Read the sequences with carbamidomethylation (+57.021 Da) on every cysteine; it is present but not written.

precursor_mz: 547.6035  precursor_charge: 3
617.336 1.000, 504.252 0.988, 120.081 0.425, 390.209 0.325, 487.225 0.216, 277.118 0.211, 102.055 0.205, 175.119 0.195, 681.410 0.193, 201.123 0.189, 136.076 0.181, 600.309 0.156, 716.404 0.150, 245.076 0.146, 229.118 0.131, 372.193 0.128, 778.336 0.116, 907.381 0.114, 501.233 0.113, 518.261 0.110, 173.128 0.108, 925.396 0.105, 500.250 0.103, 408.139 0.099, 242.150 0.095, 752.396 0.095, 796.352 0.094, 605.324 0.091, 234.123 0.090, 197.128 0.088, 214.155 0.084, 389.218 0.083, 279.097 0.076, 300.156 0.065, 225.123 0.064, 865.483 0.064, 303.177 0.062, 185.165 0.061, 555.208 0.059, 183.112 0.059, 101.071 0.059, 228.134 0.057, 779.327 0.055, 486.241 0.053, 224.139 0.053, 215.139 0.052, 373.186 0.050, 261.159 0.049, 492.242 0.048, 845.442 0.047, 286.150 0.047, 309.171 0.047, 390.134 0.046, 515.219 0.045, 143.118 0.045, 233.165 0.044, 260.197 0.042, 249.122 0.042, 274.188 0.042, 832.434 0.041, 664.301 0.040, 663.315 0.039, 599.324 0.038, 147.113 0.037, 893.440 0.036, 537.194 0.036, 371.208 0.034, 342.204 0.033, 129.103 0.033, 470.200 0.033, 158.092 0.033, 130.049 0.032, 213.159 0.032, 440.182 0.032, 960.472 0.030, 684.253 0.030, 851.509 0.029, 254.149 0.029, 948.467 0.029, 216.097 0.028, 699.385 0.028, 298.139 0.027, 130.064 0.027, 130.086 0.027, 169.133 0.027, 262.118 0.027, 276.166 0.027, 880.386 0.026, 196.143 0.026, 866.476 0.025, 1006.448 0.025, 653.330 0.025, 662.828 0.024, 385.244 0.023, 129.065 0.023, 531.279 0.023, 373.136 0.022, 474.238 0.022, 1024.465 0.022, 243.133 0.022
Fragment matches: y(1) (175.119) | y(2) (303.177) | y(3) (390.209) | y(4) (504.252) | y(5) (617.336) | y(5) 2+ (309.171) | y(6) (716.404) | y(7) (845.442) | y(8) (960.472) | b(2) (242.150) | b(3) (389.218) | b(4) (518.261) | b(6) (796.352) | b(7) (925.396) | b(8) (1024.465) | y(1)-NH3 (158.092) | y(2)-NH3 (286.150) | y(3)-NH3 (373.186) | y(4)-H2O (486.241) | y(4)-NH3 (487.225) | y(5)-H2O (599.324) | y(5)-NH3 (600.309) | b(2)-H2O (224.139) | b(2)-NH3 (225.123) | b(3)-H2O (371.208) | b(3)-NH3 (372.193) | b(4)-H2O (500.250) | b(4)-NH3 (501.233) | b(5)-H2O (663.315) | b(5)-NH3 (664.301) | b(6)-H2O (778.336) | b(6)-NH3 (779.327) | b(7)-H2O (907.381) | b(8)-H2O (1006.448) | a(1) (101.071) | a(2) (214.155) | internal-VL-CO (185.165) | internal-EV-CO (201.123) | internal-VL (213.159) | internal-SQ (216.097) | internal-LN (228.134) | internal-EV (229.118) | internal-LF-CO (233.165) | internal-DE (245.076) | internal-FE-CO (249.122) | internal-LF (261.159) | internal-FE (277.118) | internal-YD (279.097) | internal-EVL (342.204) | internal-EYD (408.139) | internal-FEY (440.182) | internal-FEYD (555.208) | E immonium (102.055) | F immonium (120.081) | Y immonium (136.076)
Possible sequences:
- QLFEYDEVLNSQR (prob. 0.99)
PTMs: none
Molecular formula: C72H109N19O25
Calculated mass: 1639.7842 Da
Share of listed intensity explained: 78%
From protein: Protein translocase subunit SecA (Mp_5g09750, A0AAF6BGP6)
Species: Marchantia polymorpha

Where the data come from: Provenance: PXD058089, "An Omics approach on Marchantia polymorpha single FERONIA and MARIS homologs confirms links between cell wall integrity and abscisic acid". In terms of species, the sample is from Marchantia polymorpha. The sample: run type: fraction series; material: thallus with rhizoids; pooled conditions: Tak-1, Tak-2, Mpfer-1, Mpmri-1; extract: strong cation exchange fractionation; fraction: SCX fraction 7. Enzyme used for proteolysis: trypsin. Peptides were fragmented with HCD and the spectra were recorded on Q Exactive Plus.